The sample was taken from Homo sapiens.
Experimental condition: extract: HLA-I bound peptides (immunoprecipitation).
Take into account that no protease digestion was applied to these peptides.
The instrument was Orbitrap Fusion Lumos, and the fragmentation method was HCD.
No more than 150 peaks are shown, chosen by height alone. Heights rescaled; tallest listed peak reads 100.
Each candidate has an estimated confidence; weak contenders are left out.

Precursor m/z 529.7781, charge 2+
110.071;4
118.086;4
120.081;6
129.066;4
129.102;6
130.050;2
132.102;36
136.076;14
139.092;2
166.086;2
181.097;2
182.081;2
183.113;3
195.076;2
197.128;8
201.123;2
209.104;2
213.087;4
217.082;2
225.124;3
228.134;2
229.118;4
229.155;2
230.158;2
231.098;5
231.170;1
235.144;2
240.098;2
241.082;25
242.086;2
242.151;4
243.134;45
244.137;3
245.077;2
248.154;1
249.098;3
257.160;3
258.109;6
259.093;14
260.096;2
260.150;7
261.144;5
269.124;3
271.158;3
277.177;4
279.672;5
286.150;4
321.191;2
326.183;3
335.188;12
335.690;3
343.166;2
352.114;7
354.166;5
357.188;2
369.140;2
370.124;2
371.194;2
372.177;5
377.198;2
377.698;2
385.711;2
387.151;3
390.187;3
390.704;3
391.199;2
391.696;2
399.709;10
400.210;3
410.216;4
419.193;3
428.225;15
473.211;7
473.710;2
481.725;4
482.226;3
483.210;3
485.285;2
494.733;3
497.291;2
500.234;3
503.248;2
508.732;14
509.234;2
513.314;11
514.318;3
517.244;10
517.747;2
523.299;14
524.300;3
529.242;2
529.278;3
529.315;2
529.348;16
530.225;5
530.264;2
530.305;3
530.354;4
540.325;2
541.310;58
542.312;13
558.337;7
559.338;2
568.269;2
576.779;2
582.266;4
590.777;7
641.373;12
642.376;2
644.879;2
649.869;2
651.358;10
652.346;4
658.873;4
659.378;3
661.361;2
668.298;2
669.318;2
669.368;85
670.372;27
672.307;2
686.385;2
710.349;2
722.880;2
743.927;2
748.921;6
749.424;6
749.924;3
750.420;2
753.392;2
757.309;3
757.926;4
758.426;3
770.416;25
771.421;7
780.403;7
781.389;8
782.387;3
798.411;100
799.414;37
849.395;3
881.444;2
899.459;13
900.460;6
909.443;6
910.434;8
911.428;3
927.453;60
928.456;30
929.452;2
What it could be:
1) ERAALQEEL (prob. 99%)
Modifications: none; Neutral mass: 1057.542 Da
Annotation: 132.102 -> y1, 231.098 -> int EE-CO, 240.098 -> int QE-H2O, 241.082 -> int EE-H2O, 242.086 -> int EE-H2O 13C, 242.151 -> int LQ, 243.134 -> y2-H2O, 244.137 -> y2-H2O 13C, 258.109 -> int QE, 259.093 -> int EE, 260.096 -> int EE 13C, 261.144 -> y2, 269.124 -> b2-NH3, 271.158 -> b5²⁺, 286.150 -> b2, 326.183 -> b6-H2O²⁺, 335.188 -> b6²⁺, 335.690 -> b6²⁺ 13C, 357.188 -> b3, 369.140 -> int QEE-H2O, 371.194 -> int LQE, 372.177 -> y3-H2O, 387.151 -> int QEE, 390.187 -> y3, 390.704 -> b7-H2O²⁺, 391.199 -> b7-NH3²⁺, 391.696 -> b7-NH3²⁺ 13C, 399.709 -> b7²⁺, 400.210 -> b7²⁺ 13C, 410.216 -> b4-H2O, 428.225 -> b4, 500.234 -> y4-H2O, 513.314 -> a5, 514.318 -> a5 13C, 523.299 -> b5-H2O, 524.300 -> b5-H2O 13C, 541.310 -> b5, 542.312 -> b5 13C, 641.373 -> a6, 642.376 -> a6 13C, 651.358 -> b6-H2O, 652.346 -> b6-NH3, 669.368 -> b6, 670.372 -> b6 13C, 770.416 -> a7, 771.421 -> a7 13C, 780.403 -> b7-H2O, 781.389 -> b7-NH3, 782.387 -> b7-NH3 13C, 798.411 -> b7, 799.414 -> b7 13C, 899.459 -> a8, 900.460 -> a8 13C, 909.443 -> b8-H2O, 910.434 -> b8-NH3, 927.453 -> b8, 928.456 -> b8 13C, 929.452 -> b8 13C2